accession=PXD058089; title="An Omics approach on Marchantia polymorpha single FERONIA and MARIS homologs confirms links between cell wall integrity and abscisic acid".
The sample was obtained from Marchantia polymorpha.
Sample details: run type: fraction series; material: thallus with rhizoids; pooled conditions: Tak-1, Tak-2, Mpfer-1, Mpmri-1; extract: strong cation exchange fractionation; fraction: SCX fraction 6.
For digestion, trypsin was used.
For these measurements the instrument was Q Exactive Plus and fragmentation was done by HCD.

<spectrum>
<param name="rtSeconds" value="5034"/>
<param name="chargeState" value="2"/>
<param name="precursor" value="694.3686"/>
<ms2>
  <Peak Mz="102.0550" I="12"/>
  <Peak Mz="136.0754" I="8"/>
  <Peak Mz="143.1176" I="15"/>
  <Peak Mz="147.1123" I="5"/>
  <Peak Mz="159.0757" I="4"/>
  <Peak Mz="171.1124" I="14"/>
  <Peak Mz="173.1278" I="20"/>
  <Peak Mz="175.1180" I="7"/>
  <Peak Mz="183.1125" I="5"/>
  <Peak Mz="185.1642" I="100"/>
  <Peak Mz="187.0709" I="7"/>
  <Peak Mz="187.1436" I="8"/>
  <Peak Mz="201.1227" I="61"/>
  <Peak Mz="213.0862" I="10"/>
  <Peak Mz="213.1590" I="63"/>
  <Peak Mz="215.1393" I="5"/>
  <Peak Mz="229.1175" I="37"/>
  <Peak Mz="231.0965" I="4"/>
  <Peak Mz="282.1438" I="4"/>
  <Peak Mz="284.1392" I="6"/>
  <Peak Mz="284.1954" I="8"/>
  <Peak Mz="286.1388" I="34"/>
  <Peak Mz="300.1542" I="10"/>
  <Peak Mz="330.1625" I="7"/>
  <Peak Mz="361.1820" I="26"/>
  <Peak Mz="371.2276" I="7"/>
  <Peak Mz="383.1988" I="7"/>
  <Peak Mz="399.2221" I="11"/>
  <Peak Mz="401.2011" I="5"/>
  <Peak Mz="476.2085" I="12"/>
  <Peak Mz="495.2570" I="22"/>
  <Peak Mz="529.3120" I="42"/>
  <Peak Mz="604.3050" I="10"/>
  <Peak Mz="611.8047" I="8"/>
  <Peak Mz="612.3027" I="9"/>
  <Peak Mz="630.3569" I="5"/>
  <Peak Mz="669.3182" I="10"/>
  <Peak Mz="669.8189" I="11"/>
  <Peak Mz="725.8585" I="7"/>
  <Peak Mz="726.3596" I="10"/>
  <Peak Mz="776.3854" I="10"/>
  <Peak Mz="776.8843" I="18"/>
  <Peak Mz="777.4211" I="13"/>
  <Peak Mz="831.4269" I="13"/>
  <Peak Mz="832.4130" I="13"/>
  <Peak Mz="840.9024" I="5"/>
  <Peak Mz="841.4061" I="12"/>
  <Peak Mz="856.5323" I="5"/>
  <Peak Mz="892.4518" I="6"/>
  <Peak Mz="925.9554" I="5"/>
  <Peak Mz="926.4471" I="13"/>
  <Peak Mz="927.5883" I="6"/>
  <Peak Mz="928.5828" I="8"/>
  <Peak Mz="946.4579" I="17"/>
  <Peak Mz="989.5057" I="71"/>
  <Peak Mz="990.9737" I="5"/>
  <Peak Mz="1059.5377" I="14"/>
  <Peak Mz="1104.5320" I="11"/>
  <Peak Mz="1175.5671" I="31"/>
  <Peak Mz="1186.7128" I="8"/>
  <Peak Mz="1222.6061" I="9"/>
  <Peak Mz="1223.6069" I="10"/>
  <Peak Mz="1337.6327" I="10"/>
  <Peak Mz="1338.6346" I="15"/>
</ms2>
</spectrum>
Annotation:
147.1123 → y1+ +K
529.3120 → y4+ +PWV
630.3569 → y5+ +T
777.4211 → y6+ +F
892.4518 → y7+ +D
989.5057 → y8+ +P
495.2570 → y8++
1104.5320 → y9+ +D
1175.5671 → y10+ +A
213.1590 → b2+ +LV
284.1954 → b3+ +A
399.2221 → b4+ +D
841.4061 → b8-H2O+
1223.6069 → b11-H2O+
185.1642 → a2+
371.2276 → a4+
143.1176 → int(VA-CO)
159.0757 → int(AD-CO)
171.1124 → int(VA)
187.0709 → int(AD)
213.0862 → int(DP)
284.1392 → int(PW)
286.1388 → int(VAD)
Peptide matches:
#1 LVADPDFTPWVK (prob. 99%)
Chemical formula: C67H98N14O18; Bond coverage: 8 of 11; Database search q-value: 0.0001; Observed mass: 1386.723 Da; Order not fixed by the main ion series: L1-V2, P9-V11